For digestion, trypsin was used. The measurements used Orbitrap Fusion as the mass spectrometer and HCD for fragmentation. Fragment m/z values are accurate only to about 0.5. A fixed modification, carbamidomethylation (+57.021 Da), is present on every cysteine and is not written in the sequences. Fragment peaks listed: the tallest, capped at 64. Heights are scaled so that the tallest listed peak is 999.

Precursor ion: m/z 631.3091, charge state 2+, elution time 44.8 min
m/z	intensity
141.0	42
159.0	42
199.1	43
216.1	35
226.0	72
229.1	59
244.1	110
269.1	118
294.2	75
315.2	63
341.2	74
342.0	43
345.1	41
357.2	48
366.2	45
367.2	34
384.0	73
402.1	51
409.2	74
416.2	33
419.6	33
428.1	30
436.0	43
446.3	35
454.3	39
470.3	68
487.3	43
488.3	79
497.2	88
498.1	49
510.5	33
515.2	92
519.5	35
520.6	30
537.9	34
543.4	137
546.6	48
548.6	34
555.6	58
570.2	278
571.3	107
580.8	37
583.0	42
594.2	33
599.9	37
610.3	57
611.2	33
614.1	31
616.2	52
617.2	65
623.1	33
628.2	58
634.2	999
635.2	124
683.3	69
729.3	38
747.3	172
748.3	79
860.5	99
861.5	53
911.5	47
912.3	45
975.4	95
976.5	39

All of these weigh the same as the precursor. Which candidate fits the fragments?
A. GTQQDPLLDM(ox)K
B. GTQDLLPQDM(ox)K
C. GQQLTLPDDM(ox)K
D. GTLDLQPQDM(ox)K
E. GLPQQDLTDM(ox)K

B

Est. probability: 99%
Interpreted peaks: 294.2 (y2); 409.2 (y3); 634.2 (y5); 747.3 (y6); 860.5 (y7); 975.4 (y8); 488.3 (y8^2+); 159.0 (b2); 402.1 (b4); 515.2 (b5); 616.2 (y5-H2O); 617.2 (y5-NH3); 729.3 (y6-H2O); 543.4 (y9-H2O^2+); 141.0 (b2-H2O); 269.1 (b3-H2O); 497.2 (b5-H2O); 610.3 (b6-H2O); 635.2 (y5 iso1); 748.3 (y6 iso1); 861.5 (y7 iso1); 976.5 (y8 iso1)